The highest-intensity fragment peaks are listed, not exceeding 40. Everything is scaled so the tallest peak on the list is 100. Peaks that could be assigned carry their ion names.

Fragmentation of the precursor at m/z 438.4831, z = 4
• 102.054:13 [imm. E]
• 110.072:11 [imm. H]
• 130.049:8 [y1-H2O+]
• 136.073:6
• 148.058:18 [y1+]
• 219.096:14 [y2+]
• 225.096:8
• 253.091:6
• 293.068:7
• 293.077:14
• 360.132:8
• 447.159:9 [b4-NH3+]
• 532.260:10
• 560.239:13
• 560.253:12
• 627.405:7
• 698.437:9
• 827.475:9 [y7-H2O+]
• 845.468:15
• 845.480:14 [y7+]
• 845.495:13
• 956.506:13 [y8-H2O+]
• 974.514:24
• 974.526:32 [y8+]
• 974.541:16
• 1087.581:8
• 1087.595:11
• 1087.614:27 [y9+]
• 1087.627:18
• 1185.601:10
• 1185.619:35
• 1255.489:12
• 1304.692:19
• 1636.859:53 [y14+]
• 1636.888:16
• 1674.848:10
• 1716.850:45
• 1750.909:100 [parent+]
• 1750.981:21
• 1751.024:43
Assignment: NPDHSIIETLRQKAE (0.90)
Modified residues: none
Theoretical neutral mass: 1749.9010 Da
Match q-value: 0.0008
Organism: Homo sapiens
Residues the ladder does not order: P2-I6, T9-K13

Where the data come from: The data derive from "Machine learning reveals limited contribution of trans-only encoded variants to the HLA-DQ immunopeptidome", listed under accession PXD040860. The sample derives from Homo sapiens. Conditions of this sample: run type: fraction series; strain: IHW09061; material: HLA-homozygous B lymphoblastoid cells; medium: RPMI with 15% fetal bovine serum and sodium pyruvate; extract: HLA-DQ-bound peptides (SPVL3 antibody affinity eluate); fraction: RP-HPLC fraction 21. Note that the peptides were measured with no protease digestion. Data acquired on TripleTOF 5600.